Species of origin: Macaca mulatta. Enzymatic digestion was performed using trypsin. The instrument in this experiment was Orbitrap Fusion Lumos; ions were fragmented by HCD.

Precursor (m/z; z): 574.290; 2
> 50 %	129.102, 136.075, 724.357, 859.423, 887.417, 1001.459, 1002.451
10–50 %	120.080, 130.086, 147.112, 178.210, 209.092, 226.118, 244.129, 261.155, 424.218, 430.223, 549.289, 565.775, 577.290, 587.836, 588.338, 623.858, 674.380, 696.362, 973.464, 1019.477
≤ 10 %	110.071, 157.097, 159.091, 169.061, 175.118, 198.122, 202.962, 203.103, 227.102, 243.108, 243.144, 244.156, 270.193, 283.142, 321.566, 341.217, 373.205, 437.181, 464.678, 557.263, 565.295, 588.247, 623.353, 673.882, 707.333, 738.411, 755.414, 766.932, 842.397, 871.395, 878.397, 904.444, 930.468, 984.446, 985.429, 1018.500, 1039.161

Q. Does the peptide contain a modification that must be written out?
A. Yes, it has carbamidomethylation on C3.

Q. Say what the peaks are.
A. 147.112 (y1 +K), 261.155 (y2 +N), 424.218 (y3 +Y), 270.193 (b2 +RL), 430.223 (b3 +C(+57.02)), 577.290 (b4 +F), 724.357 (b5 +F), 887.417 (b6 +Y), 1001.459 (b7 +N), 129.102 (y1-H2O), 130.086 (y1-NH3), 243.144 (y2-H2O), 244.129 (y2-NH3), 707.333 (b5-NH3), 984.446 (b7-NH3), 696.362 (a5), 859.423 (a6), 973.464 (a7), 565.775 (precursor-NH3 2+), 120.080 (imm(F)), 136.075 (imm(Y))

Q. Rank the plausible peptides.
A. RLC(+57.02)FFYNK, 99%

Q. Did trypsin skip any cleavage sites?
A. n = 1; after R1.